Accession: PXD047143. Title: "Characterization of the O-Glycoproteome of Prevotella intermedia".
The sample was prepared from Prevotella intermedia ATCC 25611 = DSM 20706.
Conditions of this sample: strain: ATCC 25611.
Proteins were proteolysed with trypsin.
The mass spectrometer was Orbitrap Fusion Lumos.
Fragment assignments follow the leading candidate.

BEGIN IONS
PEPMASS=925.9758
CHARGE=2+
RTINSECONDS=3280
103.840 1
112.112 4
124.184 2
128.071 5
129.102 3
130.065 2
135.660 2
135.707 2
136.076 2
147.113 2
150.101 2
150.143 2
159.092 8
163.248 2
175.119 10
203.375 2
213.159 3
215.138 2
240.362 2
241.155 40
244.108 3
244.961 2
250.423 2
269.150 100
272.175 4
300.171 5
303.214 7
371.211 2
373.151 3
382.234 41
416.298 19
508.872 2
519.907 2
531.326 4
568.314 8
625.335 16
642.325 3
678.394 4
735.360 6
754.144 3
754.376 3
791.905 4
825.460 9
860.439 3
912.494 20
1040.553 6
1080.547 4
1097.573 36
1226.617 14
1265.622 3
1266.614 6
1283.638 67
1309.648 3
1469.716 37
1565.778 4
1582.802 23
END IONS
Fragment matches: 269.150: b2; 1283.638: y11; 382.234: b3; 241.155: a2; 1469.716: y12; 1097.573: y9; 1582.802: y13; 912.494: y7; 416.298: y3; 625.335: b5; 1226.617: y10; 175.119: y1; 825.460: y6; 159.092: immonium W; 568.314: b4; 303.214: y2; 1040.553: y8; 1266.614: y11-NH3; 735.360: y12++; 300.171: int(LW); 678.394: y5; 791.905: y13++; 1565.778: y13-NH3; 272.175: int(LW-CO); 531.326: y4; 112.112: a1; 1080.547: y9-NH3; 244.108: int(WG); 1265.622: y11-H2O; 754.376: b6; 373.151: int(WGE); 642.325: y11++
Putative peptide: [+26.0157]-IELWGEGQSFFDIKR
ID confidence: 85%
Theoretical neutral mass: 1849.9363 Da
Bonds covered: 13 of 14
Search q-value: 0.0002
Neutral mass: 1849.937 Da
Residues whose order the peaks leave open: I1-E2